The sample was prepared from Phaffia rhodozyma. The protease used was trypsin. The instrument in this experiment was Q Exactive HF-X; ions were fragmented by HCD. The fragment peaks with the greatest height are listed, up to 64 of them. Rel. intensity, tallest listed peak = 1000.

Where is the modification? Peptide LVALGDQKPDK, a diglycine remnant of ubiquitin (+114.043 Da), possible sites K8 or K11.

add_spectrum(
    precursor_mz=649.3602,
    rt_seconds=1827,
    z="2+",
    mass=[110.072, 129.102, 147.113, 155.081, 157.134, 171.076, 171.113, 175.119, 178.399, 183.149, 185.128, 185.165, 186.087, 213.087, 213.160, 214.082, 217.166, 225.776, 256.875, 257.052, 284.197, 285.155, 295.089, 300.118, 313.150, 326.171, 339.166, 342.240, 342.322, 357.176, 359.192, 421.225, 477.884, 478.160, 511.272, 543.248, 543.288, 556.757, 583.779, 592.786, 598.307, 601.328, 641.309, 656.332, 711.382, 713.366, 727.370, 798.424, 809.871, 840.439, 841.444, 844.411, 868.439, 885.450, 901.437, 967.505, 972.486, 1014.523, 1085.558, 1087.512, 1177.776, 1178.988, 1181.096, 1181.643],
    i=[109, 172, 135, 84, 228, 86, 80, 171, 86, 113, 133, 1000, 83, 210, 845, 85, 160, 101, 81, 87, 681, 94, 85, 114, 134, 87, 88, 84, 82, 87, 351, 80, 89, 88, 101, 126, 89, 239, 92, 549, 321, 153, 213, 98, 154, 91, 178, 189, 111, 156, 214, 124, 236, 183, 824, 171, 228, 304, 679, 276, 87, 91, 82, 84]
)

The modification must be on K8, not on K11, to fit y1 at 147.113 and y3 at 359.192. The modified site is K8, giving LVALGDQK[GG]PDK.

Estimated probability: 99%
What each peak is: y1-H2O (129.102) | y1 (147.113) | internal AL-CO (157.134) | internal VA (171.113) | internal AL (185.128) | a2 (185.165) | internal PD (213.087) | b2 (213.160) | b3 (284.197) | internal ALGD (357.176) | y3 (359.192) | internal GDQK[GG] (543.248) | y9^2 (543.288) | y4 (601.328) | y5-H2O (711.382) | y6 (844.411) | y7 (901.437) | y8 (1014.523) | y9 (1085.558)